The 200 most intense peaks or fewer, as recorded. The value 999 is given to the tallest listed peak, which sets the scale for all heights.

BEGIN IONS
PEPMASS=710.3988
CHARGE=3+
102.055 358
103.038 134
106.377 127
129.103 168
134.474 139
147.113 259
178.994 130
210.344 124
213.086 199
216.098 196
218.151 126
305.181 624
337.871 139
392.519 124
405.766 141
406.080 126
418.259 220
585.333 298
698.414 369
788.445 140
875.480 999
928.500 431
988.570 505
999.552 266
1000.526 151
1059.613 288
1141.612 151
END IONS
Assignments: 147.11 y1; 218.15 y2; 305.18 y3; 418.26 y4; 788.45 y7; 875.48 y8; 988.57 y9; 1059.61 y10; 585.33 b5; 698.41 b6; 928.50 b8; 999.55 b9; 1141.61 b11; 129.10 y1-H2O; 216.10 internal-SQ; 102.06 immonium E
Best match: RTDVLLTEAAALSQEILSAK
Probability: 99%
Modified residues: none | Calculated monoisotopic mass: 2128.1739 Da | Matched intensity: 78% | Cleavages seen: 12 of 19 | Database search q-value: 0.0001 | Protein match: Nuclease SbcCD subunit C (sbcC, O06714) | Position in protein: 567-586 | Organism: Bacillus subtilis | Precursor neutral mass: 2128.175 Da

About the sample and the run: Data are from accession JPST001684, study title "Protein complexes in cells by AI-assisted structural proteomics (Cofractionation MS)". Sample source (organism): Bacillus subtilis subsp. subtilis str. 168. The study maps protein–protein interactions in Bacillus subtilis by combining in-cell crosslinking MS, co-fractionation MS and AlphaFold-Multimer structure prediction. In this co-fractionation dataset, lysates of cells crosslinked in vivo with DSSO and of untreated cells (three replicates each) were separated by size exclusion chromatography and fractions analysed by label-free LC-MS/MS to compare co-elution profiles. Protease: trypsin. Note that the instrument was Q Exactive.